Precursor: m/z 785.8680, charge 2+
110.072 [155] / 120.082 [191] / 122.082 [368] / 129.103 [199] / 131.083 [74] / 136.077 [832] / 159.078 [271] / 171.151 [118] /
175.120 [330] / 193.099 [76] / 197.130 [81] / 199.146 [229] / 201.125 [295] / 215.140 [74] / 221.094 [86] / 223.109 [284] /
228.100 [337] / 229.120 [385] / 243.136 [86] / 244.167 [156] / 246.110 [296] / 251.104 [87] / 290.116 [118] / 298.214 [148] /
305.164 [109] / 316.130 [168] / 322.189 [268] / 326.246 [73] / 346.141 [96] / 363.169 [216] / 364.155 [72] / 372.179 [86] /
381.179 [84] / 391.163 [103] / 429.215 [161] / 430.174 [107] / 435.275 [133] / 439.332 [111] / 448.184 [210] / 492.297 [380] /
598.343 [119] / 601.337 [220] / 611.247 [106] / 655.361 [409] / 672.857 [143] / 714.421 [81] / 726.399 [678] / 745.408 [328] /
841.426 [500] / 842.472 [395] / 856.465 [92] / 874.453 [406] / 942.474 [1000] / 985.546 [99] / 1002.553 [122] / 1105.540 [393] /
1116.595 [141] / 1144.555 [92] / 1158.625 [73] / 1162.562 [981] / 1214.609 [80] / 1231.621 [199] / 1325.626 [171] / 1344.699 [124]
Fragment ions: 175.120 [y1], 322.189 [y2], 435.275 [y3], 492.297 [y4], 655.361 [y5], 726.399 [y6], 841.426 [y7], 942.474 [y8], 1105.540 [y9], 1162.562 [y10], 1325.626 [y11], 159.078 [b2], 246.110 [b3], 305.164 [y2-NH3], 1144.555 [y10-H2O], 228.100 [b3-H2O], 391.163 [b4-H2O], 448.184 [b5-H2O], 611.247 [b6-H2O], 131.083 [a2], 193.099 [YG-CO internal], 221.094 [YG internal], 223.109 [SY-CO internal], 251.104 [SY internal], 120.082 [imm. F], 136.077 [imm. Y]
Best candidate: TGSYGYTDAYGLFR
How sure: 99%
Formula: C72H99N17O23
Mass error: +7.3 ppm
Intensity explained: 57%
Bonds covered: 12 of 13
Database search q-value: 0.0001
Protein match: Cuticle protein, putative (IscW_ISCW010521, B7Q5A0)
Position in protein: 81-94
Taxon: Ixodes scapularis
Precursor neutral mass: 1569.721 Da

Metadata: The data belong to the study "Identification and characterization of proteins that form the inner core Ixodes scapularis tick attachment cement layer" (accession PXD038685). Organisms in this study: Ixodes scapularis and Oryctolagus cuniculus. Laser-captured cement from skin cryosections extracted in urea buffer, reduced (TCEP), alkylated (iodoacetamide), trypsin-digested in solution; nanoflow reversed-phase C18 LC-MS/MS on Easy NanoLC II with Q Exactive, searched against tick and rabbit proteins. Sample details: extract: urea protein extract, trypsin digest. Protease used: trypsin. Acquired on Q Exactive HF.